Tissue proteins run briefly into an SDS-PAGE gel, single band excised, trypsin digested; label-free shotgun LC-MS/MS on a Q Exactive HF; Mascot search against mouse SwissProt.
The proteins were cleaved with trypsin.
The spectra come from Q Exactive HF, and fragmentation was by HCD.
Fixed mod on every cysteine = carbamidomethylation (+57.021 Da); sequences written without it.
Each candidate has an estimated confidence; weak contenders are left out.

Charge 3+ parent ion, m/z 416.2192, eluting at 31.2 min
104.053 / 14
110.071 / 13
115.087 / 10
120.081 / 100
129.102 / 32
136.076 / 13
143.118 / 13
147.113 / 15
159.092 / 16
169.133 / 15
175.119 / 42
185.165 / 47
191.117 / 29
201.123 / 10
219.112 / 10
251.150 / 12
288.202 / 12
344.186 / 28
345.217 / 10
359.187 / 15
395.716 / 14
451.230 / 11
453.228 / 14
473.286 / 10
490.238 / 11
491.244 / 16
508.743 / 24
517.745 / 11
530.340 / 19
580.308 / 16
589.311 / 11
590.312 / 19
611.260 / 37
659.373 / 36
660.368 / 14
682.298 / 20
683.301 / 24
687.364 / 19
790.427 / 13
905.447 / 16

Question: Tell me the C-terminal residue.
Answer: R, arginine.

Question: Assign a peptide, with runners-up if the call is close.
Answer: LVEDMENKIR
Certainty: high, 99%

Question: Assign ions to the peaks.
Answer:
* 104.053 = M immonium
* 175.119 = y1
* 185.165 = a2
* 288.202 = y2
* 395.716 = y6(2+)
* 453.228 = y7(2+)
* 508.743 = y8-H2O(2+)
* 517.745 = y8(2+)
* 530.340 = y4
* 790.427 = y6
* 905.447 = y7